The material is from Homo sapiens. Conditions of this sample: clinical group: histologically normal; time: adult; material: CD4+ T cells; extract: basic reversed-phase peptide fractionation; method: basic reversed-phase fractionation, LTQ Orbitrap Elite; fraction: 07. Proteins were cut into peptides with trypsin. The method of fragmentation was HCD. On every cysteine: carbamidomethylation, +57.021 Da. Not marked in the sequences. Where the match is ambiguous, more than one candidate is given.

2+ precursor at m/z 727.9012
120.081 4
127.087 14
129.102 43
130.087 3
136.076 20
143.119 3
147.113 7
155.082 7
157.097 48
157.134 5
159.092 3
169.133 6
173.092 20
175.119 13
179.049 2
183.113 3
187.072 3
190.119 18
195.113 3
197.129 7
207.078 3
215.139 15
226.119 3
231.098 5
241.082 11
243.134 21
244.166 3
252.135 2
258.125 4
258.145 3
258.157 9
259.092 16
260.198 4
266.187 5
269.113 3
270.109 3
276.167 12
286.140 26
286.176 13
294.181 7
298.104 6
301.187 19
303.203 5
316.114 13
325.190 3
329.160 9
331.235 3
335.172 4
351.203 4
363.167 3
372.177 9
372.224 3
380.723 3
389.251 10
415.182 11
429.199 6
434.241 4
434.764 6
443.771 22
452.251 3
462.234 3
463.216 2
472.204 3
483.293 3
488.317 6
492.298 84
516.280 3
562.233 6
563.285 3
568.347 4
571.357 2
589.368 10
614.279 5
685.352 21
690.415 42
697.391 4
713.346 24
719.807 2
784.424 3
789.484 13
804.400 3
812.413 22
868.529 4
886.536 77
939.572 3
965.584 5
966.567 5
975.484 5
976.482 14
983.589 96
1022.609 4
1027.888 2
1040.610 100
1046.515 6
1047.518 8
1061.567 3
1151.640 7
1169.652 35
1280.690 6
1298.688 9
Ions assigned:
175.119 y1 +R
276.167 y2 +T
389.251 y3 +L
488.317 y4 +V
589.368 y5 +T
690.415 y6 +T
789.484 y7 +V
886.536 y8 +P
443.771 y8(2+)
983.589 y9 +P
492.298 y9(2+)
1040.610 y10 +G
1169.652 y11 +E
1298.688 y12 +E
157.097 b1 +(carb)-L
286.140 b2 +E
415.182 b3 +E
472.204 b4 +G
258.157 y2-H2O
372.224 y3-NH3
571.357 y5-H2O
868.529 y8-H2O
434.764 y8-H2O(2+)
965.584 y9-H2O
966.567 y9-NH3
483.293 y9-H2O(2+)
1022.609 y10-H2O
1151.640 y11-H2O
129.102 a1
258.145 a2
127.087 int GP-CO
155.082 int GP
169.133 int PV-CO
187.072 int EG
195.113 int PP
197.129 int PV
215.139 int LT
231.098 int EE-CO
241.082 int EE-H2O
252.135 int GPP
259.092 int EE
294.181 int PPV
298.104 int EEG-H2O
316.114 int EEG
351.203 int GPPV
Interpretation: (carb)-LEEGPPVTTVLTR
Certainty: 0.90
Molecular formula: C63H107N17O22